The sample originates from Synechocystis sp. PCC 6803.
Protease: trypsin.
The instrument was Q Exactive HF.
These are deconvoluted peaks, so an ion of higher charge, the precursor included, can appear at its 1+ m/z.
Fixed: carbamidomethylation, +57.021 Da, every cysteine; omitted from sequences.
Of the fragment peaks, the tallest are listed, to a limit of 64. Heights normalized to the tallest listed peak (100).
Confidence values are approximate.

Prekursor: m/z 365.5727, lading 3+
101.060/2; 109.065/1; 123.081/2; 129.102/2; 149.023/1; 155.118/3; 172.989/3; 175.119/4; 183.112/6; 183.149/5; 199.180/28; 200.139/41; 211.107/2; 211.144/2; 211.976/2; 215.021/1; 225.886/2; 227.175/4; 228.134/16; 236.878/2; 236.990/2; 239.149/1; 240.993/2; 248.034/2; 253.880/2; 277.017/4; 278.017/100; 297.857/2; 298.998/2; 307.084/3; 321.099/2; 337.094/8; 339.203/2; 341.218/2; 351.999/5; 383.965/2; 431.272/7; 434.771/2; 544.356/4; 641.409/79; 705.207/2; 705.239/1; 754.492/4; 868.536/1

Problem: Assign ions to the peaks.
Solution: 175.119 y1, 199.180 a2, 227.175 b2, 339.203 int. PIQ, 341.218 b3, 431.272 y3, 434.771 y7^2+, 544.356 y4, 641.409 y5, 754.492 y6, 868.536 y7

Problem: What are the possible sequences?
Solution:
1. LINLPIQKR (0.99)

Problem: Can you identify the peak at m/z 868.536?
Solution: At m/z 868.536: y7, corresponding to the last 7 residues (NLPIQKR), charge 1+.